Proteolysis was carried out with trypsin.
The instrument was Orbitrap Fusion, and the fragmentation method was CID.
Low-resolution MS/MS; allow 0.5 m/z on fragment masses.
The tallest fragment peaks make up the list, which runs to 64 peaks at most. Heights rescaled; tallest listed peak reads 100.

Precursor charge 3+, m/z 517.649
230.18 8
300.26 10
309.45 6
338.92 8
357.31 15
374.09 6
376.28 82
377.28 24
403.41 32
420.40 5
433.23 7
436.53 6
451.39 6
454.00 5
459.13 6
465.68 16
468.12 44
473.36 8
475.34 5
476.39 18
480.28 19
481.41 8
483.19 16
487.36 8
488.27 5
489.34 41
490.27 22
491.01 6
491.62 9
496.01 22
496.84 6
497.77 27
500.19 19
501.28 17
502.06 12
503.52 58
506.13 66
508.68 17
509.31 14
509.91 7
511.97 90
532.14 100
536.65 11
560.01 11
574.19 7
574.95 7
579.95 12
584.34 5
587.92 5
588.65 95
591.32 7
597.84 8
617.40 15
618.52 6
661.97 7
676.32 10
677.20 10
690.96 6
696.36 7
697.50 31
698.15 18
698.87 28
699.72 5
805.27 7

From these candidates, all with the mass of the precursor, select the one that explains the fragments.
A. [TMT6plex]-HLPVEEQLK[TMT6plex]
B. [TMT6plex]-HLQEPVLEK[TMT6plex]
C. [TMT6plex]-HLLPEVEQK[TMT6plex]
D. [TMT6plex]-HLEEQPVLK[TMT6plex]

[TMT6plex]-HLPVEEQLK[TMT6plex], labeled A.

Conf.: 99%
Matched peaks:
| m/z | ion |
|---|---|
| 376.28 | y(1) |
| 489.34 | y(2) |
| 617.40 | y(3) |
| 536.65 | y(7)²⁺ |
| 480.28 | b(2) |
| 676.32 | b(4) |
| 338.92 | b(4)²⁺ |
| 403.41 | b(5)²⁺ |
| 468.12 | b(6)²⁺ |
| 532.14 | b(7)²⁺ |
| 588.65 | b(8)²⁺ |
| 511.97 | p-H2O³⁺ |
| 377.28 | y(1) isotope |
| 481.41 | b(2) isotope |
| 618.52 | y(3) isotope |